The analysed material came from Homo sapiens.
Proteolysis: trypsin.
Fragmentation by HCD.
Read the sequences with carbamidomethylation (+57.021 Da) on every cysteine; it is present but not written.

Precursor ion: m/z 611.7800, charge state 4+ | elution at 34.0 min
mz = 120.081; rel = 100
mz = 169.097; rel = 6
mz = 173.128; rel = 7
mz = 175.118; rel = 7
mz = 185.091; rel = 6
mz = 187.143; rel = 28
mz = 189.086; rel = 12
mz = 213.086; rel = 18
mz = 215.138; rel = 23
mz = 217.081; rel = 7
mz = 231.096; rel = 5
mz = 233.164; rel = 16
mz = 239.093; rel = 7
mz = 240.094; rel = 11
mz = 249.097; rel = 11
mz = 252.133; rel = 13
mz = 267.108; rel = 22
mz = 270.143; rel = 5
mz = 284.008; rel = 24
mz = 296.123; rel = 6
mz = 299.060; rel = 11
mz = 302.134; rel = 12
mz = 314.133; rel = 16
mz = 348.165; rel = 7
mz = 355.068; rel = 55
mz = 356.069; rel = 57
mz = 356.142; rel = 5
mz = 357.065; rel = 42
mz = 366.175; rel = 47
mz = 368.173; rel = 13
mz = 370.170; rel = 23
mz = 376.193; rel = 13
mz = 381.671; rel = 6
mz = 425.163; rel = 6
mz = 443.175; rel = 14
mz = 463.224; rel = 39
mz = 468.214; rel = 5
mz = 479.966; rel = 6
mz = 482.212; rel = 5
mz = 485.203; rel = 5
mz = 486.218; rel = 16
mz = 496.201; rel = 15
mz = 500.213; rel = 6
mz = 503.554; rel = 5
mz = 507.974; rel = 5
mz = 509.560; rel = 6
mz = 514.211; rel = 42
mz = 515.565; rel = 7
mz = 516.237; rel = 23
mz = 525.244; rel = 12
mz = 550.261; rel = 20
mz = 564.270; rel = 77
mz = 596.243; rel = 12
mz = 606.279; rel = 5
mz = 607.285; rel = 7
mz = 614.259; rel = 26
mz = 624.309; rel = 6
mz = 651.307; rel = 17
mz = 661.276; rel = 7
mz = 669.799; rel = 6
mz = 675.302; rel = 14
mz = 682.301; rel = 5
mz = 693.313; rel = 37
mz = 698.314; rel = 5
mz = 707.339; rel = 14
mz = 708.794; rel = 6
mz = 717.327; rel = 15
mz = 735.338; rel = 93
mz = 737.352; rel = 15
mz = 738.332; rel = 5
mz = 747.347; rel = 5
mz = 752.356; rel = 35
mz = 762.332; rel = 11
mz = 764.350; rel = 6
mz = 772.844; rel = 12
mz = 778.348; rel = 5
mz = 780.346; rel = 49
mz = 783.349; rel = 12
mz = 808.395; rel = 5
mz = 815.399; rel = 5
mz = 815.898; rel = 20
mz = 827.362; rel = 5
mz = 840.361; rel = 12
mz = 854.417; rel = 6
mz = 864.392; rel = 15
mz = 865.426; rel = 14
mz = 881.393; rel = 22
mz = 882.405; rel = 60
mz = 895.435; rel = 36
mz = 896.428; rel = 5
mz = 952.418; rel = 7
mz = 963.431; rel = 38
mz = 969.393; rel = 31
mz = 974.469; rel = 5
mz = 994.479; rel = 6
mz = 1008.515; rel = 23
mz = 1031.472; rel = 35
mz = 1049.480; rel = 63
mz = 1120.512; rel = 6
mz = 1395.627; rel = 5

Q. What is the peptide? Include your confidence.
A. EHVPSGQFPDTEAPATSETSNSR
P(correct): 0.99
Also possible: none close

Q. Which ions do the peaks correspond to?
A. 120.081 is imm F; 169.097 is internal-AP; 175.118 is y1; 185.091 is internal-PS; 189.086 is internal-TS; 213.086 is internal-PD; 217.081 is internal-DT; 231.096 is internal-TE; 249.097 is b2-H2O; 252.133 is internal-PAT-H2O; 267.108 is b2; 270.143 is internal-PAT; 296.123 is internal-PDT-H2O; 302.134 is internal-TEA; 314.133 is internal-PDT; 348.165 is b3-H2O; 366.175 is b3; 368.173 is b7++; 370.170 is internal-PSGQ; 376.193 is y3; 381.671 is y7-H2O++; 443.175 is internal-PDTE; 463.224 is b4; 486.218 is internal-PATSE; 514.211 is internal-PDTEA; 516.237 is y10-H2O++; 525.244 is y10++; 550.261 is b5; 564.270 is y5; 607.285 is b6; 675.302 is y6-H2O; 693.313 is y6; 698.314 is b13++; 717.327 is b7-H2O; 735.338 is b7; 738.332 is b14-NH3++; 762.332 is y7-H2O; 772.844 is y15-H2O++; 780.346 is y7; 854.417 is a8; 864.392 is b8-H2O; 881.393 is y8; 882.405 is b8; 952.418 is y9; 1031.472 is y10-H2O; 1049.480 is y10; 1120.512 is y11; 1395.627 is b13

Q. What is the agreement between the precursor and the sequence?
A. The error is +0.9 ppm relative to the theoretical m/z of 611.7795.

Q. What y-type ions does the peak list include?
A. y1, y3, y5, y6, y7, y8, y9, y10 and y11.

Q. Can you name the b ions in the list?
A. b2, b3, b4, b5, b6, b7, b8 and b13.